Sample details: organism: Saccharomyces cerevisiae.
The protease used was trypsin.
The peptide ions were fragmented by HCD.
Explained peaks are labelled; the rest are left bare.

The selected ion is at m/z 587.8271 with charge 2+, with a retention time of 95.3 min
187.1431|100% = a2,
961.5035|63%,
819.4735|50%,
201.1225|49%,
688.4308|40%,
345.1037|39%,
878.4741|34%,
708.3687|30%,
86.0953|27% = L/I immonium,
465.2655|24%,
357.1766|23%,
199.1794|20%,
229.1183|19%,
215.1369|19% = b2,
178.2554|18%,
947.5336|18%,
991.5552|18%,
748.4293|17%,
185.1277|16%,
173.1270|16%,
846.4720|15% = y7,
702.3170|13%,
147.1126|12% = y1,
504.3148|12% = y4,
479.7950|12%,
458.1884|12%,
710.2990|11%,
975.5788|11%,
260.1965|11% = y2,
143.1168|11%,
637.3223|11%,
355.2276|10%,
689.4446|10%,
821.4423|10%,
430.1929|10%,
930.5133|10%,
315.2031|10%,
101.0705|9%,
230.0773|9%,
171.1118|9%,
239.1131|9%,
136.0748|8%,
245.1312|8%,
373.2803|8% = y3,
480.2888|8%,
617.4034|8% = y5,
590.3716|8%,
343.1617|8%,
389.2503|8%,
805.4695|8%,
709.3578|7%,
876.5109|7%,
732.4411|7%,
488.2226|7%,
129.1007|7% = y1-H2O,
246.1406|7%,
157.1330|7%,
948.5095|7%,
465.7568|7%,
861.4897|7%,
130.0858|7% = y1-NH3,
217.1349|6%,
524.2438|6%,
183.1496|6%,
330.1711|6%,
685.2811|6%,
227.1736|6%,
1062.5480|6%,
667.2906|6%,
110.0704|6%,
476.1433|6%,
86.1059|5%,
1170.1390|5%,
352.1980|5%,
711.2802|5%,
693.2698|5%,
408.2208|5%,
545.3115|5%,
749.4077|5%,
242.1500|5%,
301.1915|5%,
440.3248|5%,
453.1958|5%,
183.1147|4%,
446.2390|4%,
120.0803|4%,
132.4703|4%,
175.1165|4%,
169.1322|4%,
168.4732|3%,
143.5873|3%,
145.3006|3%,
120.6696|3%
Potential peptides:
- TLNNDIMLIK (confidence 95%)
Modified residues: none
Formula: C51H91N13O16S
Calculated mass: 1173.6427 Da
Intensity explained: 19%
Bond coverage: 7 of 9
Measured neutral mass: 1173.640 Da
Another precursor seems to contribute: DLQMVSLTLR, 2+, precursor 588.33. Ions: 175.1165 -> y1; 229.1183 -> b2; 357.1766 -> b3; 389.2503 -> y3; 688.4308 -> y6; 819.4735 -> y7; 947.5336 -> y8